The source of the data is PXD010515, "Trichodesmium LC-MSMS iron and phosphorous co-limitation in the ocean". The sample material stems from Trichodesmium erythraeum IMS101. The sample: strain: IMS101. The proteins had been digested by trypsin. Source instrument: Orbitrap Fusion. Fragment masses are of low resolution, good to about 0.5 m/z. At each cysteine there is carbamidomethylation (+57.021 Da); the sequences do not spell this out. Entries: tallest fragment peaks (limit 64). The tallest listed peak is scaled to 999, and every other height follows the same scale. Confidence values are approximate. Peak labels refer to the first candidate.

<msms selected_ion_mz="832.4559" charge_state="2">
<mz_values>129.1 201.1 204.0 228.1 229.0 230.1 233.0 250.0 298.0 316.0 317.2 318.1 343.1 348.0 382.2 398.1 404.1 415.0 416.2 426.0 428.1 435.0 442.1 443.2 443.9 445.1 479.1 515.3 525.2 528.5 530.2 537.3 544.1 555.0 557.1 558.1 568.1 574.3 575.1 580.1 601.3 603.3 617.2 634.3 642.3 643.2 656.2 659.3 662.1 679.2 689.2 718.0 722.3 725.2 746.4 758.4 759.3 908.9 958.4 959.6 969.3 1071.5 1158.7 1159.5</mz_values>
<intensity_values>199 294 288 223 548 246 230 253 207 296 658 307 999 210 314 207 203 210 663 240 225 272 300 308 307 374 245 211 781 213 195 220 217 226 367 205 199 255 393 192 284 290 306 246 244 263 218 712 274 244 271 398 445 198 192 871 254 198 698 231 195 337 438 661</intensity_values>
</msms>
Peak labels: 204.0: y2+ +GK; 317.2: y3+ +L; 416.2: y4+ +V; 659.3: y6+ +GW; 758.4: y7+ +V; 958.4: y9+ +SI; 1071.5: y10+ +I; 1158.7: y11+ +S; 229.0: b2+ +ID; 343.1: b3+ +N; 129.1: y1-H2O+; 642.3: y6-NH3+; 575.1: b5-H2O+; 689.2: b6-NH3+; 201.1: a2+; 759.3: y7+ isotope; 959.6: y9+ isotope
Top candidate: IDNYSISIVGWVLGK [99%]
Molecular formula: C78H122N18O22; Theoretical neutral mass: 1662.8981 Da; Precursor error: -0.5 ppm; Share of listed intensity explained: 39%; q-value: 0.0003; From protein: Sulfotransferase (Tery_1481, Q115Q4); Position in protein: 52-66; Observed mass: 1662.897 Da